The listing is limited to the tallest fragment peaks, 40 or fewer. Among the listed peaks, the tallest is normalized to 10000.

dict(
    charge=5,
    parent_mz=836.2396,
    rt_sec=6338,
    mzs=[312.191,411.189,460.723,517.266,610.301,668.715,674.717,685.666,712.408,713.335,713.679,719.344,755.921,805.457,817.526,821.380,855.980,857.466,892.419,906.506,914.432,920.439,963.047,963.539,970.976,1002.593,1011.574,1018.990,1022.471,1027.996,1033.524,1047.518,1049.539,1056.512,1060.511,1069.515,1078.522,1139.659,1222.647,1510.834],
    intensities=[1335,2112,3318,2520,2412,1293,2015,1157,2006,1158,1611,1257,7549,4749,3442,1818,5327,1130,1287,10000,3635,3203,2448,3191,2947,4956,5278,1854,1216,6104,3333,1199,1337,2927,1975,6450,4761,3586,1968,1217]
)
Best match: (+42.01)-HRPDLC(+57.02)VIWVDAHADINTPLTTVSGNIHGQPLSFLIK
Confidence: 30%
Alternatives: other 70%
Observed mass: 4176.162 Da
Annotated peaks: internal-TPL at 312.191; b6^2 at 411.189; b7^2 at 460.723; b8^2 at 517.266; b9^2 at 610.301; y19^3 at 674.717; b17^3 at 685.666; y13^2 at 712.408; b18^3 at 719.344; y14^2 at 755.921; y15^2 at 805.457; y7 at 817.526; b6 at 821.380; y16^2 at 855.980; y17^2 at 906.506; b15^2 at 914.432; b7 at 920.439; y18^2 at 963.047; b16^2 at 970.976; y9 at 1002.593; y19^2 at 1011.574; b17-H2O^2 at 1018.990; b17^2 at 1027.996; b8 at 1033.524; b18-H2O^2 at 1069.515; b18^2 at 1078.522; y10 at 1139.659; y14 at 1510.834

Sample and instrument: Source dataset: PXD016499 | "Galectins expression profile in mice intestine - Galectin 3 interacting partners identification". The material is from Mus musculus. Digestion enzyme: trypsin. Which fragmentation method? HCD.